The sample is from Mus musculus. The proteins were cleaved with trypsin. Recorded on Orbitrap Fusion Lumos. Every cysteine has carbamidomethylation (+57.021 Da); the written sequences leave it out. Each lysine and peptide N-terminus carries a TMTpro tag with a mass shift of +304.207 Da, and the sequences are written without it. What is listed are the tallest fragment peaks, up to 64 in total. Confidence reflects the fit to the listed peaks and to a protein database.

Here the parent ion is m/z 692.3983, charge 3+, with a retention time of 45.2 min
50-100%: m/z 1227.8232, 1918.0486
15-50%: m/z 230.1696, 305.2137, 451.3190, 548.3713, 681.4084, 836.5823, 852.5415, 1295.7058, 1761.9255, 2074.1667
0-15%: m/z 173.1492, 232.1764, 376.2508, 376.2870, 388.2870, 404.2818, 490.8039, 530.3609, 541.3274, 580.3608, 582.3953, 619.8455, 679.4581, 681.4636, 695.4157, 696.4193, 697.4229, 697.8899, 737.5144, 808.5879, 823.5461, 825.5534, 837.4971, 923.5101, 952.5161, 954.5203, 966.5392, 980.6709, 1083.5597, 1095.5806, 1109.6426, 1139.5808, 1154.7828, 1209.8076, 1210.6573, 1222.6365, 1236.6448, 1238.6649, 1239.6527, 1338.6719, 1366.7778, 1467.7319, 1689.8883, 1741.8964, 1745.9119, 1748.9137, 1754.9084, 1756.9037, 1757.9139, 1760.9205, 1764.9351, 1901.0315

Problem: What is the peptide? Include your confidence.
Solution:
1. KDQEEGVTEK, 99%

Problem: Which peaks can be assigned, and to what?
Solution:
- 305.2137: whole tag
- 451.3190: y1
- 490.8039: b3^2+
- 580.3608: y2
- 619.8455: b5^2+
- 681.4084: y3
- 697.8899: b7^2+
- 737.5144: b1
- 837.4971: y5
- 852.5415: b2
- 966.5392: y6
- 1095.5806: y7
- 1109.6426: b4
- 1295.7058: b6
- 1338.6719: y9